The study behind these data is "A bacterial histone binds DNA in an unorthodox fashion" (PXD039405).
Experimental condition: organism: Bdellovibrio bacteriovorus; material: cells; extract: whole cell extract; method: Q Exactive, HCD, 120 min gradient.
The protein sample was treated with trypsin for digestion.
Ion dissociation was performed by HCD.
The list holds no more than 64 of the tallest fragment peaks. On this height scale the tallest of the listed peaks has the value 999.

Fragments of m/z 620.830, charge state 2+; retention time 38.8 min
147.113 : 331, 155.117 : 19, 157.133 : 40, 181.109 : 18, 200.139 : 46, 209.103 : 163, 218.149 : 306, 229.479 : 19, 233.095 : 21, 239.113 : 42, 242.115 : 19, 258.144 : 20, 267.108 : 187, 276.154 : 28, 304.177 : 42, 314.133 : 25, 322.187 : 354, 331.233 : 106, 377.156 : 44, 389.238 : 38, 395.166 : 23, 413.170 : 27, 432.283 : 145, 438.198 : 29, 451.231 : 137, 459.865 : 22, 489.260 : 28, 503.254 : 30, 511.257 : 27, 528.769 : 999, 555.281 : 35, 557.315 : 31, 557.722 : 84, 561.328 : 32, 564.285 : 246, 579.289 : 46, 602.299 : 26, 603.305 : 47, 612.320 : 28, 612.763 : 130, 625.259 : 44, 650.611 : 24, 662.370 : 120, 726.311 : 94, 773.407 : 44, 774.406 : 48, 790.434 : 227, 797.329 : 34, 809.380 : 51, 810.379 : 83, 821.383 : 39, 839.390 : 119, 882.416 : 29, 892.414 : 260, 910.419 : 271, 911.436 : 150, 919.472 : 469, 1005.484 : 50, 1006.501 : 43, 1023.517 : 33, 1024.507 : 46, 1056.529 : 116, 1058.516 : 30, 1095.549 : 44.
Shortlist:
1) LAHEQTETLAK | 99%
Modifications: none; Elemental formula: C53H89N15O19; Explained intensity: 77%; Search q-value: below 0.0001; Species: Bdellovibrio bacteriovorus; Neutral mass: 1239.645 Da; Order not shown by the fragments: none
Fragment annotation: {"528.769": "y9 2+", "919.472": "y8", "322.187": "b3", "147.113": "y1", "218.149": "y2", "910.419": "b8", "892.414": "b8-H2O", "564.285": "y10 2+", "790.434": "y7", "267.108": "int. HE", "209.103": "int. AH", "432.283": "y4", "451.231": "b4", "662.370": "y6", "1056.529": "y9", "331.233": "y3", "809.380": "b7", "1005.484": "b9-H2O", "200.139": "y2-H2O", "579.289": "b5", "773.407": "y7-NH3", "377.156": "int. HEQ-H2O", "239.113": "int. HE-CO", "304.177": "b3-H2O", "157.133": "a2", "555.281": "y10-H2O 2+", "1023.517": "b9", "561.328": "y5", "503.254": "b9-H2O 2+", "612.320": "precursor-NH3 2+", "395.166": "int. HEQ", "181.109": "int. AH-CO"}